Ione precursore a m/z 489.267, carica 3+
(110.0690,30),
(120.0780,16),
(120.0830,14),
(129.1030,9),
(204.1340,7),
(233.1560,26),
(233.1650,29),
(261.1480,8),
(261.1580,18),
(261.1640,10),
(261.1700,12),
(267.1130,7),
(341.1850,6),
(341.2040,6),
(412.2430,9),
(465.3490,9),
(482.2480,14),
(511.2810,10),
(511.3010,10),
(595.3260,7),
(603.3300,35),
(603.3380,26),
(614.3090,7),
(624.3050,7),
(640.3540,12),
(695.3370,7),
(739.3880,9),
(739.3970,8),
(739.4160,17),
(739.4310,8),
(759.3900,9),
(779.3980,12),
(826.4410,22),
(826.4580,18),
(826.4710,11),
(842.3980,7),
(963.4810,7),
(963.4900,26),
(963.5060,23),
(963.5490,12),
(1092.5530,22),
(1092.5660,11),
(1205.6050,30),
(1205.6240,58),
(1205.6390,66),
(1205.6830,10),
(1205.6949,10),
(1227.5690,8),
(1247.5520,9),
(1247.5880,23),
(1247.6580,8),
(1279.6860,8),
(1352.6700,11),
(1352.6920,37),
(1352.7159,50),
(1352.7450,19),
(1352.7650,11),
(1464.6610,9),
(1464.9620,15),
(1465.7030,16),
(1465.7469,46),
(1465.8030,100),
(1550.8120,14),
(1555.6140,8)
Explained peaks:
y_2 +GK	204.1340
y_3 +H	341.1850
y_4 +A	412.2430
y_5 +V	511.3010
y_7 +VE	739.4160
y_9 +HS	963.5060
y_9++	482.2480
y_10 +E	1092.5530
y_11 +I	1205.6240
y_11++	603.3300
y_12 +F	1352.6920
b_2 +LF	261.1580
b_5 +IEH	640.3540
b_7 +SV	826.4410
y_1-H2O	129.1030
a_2	233.1650
Imm-H	110.0690
Imm-F	120.0830
Peptide: LFIEHSVEVAHGK - 99%
Modifications: none
Backbone bonds with an ion: 11 of 12
Protein: Lysosomal-associated transmembrane protein 5 (LAPTM5, Q13571)
Position in protein: 35-47
Taxon: Homo sapiens
Neutral mass: 1464.779 Da
Residues the ladder does not order: G12-K13

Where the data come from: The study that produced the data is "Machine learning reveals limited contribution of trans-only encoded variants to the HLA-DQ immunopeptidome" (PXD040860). The analysed material came from Homo sapiens. Recorded for this sample: run type: fraction series; strain: IHW09075; material: HLA-homozygous B lymphoblastoid cells; medium: RPMI with 15% fetal bovine serum and sodium pyruvate; extract: HLA-DQ-bound peptides (SPVL3 antibody affinity eluate); fraction: RP-HPLC fraction 18. Enzyme: none (no digestion step). Acquisition was done on TripleTOF 5600.